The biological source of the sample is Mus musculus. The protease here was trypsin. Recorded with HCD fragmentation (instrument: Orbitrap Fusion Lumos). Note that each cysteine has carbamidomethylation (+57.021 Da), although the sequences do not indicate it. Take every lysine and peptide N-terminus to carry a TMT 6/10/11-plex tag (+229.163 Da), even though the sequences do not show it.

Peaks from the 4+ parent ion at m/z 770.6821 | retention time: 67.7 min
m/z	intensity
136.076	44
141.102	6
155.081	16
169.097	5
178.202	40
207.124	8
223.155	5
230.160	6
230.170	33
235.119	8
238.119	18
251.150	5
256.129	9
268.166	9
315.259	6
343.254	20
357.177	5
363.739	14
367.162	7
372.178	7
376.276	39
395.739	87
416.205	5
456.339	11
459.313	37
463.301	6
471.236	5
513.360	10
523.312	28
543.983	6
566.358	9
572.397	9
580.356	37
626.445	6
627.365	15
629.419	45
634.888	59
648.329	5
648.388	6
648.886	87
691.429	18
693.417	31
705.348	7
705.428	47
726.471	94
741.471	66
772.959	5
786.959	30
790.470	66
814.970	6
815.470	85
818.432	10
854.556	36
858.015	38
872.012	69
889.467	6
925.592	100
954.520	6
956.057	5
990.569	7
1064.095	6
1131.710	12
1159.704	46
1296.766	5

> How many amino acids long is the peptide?
The peptide has 24 residues.

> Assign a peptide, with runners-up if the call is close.
ILGLDLAPHHIYGLPASEYPGLM(+15.99)K
Estimated confidence: high

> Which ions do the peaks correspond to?
immonium Y at 136.076; int(AP-CO) at 141.102; int(PG) at 155.081; int(AP) at 169.097; int(PH-CO) at 207.124; int(HI-CO) at 223.155; whole tag at 230.170; int(PH) at 235.119; int(PAS-H2O) at 238.119; int(HI) at 251.150; int(PAS) at 256.129; int(GLP) at 268.166; a1 at 315.259; b1 at 343.254; y5-CH4SO 2+ at 363.739; int(PHH) at 372.178; y1 at 376.276; y5 2+ at 395.739; b2 at 456.339; y2-CH4SO at 459.313; int(HIYG) at 471.236; b3 at 513.360; y2 at 523.312; b13 3+ at 543.983; y3-CH4SO at 572.397; b9 2+ at 580.356; b4 at 626.445; y4-CH4SO at 629.419; int(PHHIY) at 648.329; b10 2+ at 648.886; y4 at 693.417; int(PHHIYG) at 705.348; b11 2+ at 705.428; y5-CH4SO at 726.471; b5 at 741.471; b12 2+ at 786.959; y5 at 790.470; b13 2+ at 815.470; b6 at 854.556; b14 2+ at 872.012; b7 at 925.592; b16 2+ at 956.057; b17-H2O 2+ at 990.569; b18 2+ at 1064.095; a9 at 1131.710; b9 at 1159.704; b10 at 1296.766